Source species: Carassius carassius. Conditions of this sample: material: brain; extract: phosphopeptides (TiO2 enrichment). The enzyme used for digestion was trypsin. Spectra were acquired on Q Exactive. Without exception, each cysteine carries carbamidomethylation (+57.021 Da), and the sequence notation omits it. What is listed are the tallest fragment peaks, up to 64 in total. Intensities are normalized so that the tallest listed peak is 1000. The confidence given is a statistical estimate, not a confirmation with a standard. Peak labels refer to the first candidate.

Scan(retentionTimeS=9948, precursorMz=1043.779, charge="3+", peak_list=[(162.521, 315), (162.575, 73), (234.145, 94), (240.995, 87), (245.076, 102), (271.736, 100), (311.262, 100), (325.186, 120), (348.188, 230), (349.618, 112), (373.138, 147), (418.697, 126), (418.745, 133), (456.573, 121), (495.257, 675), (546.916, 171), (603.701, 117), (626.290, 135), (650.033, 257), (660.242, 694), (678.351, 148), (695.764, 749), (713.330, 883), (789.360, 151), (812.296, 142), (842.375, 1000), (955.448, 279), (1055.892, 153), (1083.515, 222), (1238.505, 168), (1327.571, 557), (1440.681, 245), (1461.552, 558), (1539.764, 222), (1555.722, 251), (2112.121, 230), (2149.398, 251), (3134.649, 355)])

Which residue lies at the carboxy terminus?
Lysine, i.e. K.

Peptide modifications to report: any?
Yes, the peptide has phosphorylation on S8.

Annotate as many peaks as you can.
234.145 (y2) | 245.076 (int. DE) | 348.188 (y3) | 373.138 (int. DEQ) | 495.257 (y4) | 626.290 (y5) | 660.242 (b12++) | 678.351 (b7) | 695.764 (b13++) | 713.330 (y6) | 842.375 (y7) | 955.448 (y8) | 1083.515 (y9) | 1327.571 (y11) | 1440.681 (y12) | 1461.552 (b14) | 1555.722 (y13)

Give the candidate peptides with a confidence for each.
AALGLHDS(+79.97)DDEDAALDIDEQIESMFNSK
Assignment confidence: 99%

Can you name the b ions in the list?
b7, b12, b13 and b14.